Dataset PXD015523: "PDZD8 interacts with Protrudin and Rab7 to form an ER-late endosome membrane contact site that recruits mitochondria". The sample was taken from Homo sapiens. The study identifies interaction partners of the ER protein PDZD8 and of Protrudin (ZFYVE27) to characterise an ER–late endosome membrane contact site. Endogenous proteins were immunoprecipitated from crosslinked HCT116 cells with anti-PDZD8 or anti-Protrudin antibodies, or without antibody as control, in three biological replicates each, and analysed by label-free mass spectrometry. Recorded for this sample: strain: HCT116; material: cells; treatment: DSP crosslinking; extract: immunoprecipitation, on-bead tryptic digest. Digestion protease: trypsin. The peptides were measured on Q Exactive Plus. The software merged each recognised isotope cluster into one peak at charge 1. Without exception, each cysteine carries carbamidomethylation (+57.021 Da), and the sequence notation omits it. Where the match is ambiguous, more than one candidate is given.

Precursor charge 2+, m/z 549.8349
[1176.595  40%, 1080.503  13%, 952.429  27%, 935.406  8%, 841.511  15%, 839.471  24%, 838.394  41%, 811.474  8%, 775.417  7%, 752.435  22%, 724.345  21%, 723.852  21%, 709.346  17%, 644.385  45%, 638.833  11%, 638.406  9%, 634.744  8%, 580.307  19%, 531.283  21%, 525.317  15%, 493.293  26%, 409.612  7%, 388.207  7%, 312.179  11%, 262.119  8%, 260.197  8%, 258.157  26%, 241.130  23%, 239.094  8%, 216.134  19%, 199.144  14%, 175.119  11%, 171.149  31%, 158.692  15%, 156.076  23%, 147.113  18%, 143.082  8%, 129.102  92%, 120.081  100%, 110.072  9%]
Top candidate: TRPGLLNSKL
Posterior probability: 98%
PTMs: none | Chemical formula: C48H87N15O14 | Calculated monoisotopic mass: 1097.6557 Da | Precursor mass error: -0.4 ppm | Explained intensity: 18% | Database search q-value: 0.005 | Protein match: Lon protease homolog 2, peroxisomal (LONP2, Q86WA8) | Residues: 843-852 | Order not fixed by the main ion series: T1-R2, P3-L5, K9-L10
Peak annotations:
258.157	b_2
839.471	b_8
241.130	b_2-NH3
752.435	b_7
525.317	b_5
841.511	y_8
638.406	b_6
811.474	a_8
260.197	y_2